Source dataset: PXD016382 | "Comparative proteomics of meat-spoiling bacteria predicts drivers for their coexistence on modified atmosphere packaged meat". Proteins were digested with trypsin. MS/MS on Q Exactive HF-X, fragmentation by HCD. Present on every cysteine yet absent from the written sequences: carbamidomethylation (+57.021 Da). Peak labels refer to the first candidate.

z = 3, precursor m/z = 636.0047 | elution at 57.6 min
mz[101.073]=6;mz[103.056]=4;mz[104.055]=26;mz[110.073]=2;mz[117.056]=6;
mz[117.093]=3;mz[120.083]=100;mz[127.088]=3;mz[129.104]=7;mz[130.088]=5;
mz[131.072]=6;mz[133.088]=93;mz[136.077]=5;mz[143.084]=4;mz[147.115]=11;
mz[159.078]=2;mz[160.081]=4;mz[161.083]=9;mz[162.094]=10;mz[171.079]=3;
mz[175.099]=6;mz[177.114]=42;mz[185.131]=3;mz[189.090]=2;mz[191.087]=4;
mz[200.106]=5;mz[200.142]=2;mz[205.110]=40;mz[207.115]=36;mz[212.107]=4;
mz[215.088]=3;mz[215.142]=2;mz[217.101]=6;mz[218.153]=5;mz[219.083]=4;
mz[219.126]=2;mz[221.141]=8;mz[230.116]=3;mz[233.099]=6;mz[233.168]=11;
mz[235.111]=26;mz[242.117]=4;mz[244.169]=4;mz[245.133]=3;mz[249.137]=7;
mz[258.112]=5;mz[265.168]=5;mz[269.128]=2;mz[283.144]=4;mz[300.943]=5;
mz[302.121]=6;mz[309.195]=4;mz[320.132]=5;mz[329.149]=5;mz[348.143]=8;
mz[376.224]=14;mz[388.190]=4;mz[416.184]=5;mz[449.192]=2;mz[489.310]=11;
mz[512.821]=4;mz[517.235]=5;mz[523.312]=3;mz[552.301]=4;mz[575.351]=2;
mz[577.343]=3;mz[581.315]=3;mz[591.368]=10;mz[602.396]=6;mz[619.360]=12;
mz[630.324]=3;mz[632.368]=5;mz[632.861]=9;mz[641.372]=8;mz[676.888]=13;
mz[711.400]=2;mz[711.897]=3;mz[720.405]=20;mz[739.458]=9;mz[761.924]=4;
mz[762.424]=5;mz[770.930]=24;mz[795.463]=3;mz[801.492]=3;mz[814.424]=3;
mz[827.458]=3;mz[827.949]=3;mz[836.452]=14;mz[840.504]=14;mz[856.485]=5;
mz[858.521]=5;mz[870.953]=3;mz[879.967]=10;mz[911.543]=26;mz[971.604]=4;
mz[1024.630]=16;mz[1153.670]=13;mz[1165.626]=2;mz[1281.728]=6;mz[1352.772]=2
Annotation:
147.12  y1
218.15  y2
376.22  y4
489.31  y5
602.40  y6
739.46  y7
840.50  y8
911.54  y9
1024.63  y10
512.82  y10++
1153.67  y11
577.34  y11++
1281.73  y12
641.37  y12++
1352.77  y13
676.89  y13++
720.41  y14++
770.93  y15++
836.45  y16++
879.97  y17++
235.11  b2
129.10  y1-H2O
130.09  y1-NH3
200.14  y2-H2O
632.37  y12-H2O++
632.86  y12-NH3++
711.40  y14-H2O++
711.90  y14-NH3++
761.92  y15-H2O++
762.42  y15-NH3++
217.10  b2-H2O
348.14  b3-H2O
449.19  b4-H2O
207.12  a2
630.32  parent-NH3+++
159.08  int SA
171.08  int TS-H2O
185.13  int IA
189.09  int TS
191.09  int SM-CO
200.11  int AQ
212.11  int GTA-H2O
215.09  int MT-H2O
219.08  int SM
230.12  int GTA
233.10  int MT
258.11  int QE
302.12  int SMT-H2O
320.13  int SMT
329.15  int AQE
388.19  int TSAQ
416.18  int SAQE
101.07  imm(Q)
104.06  imm(M)
110.07  imm(H)
120.08  imm(F)
Interpretation: FSMTSAQEIATHIIGTAK - 70%; else FSMTSAQEIATHILGTAK - 30%
The sequence fits with Ile and with Leu.
Measured neutral mass: 1904.992 Da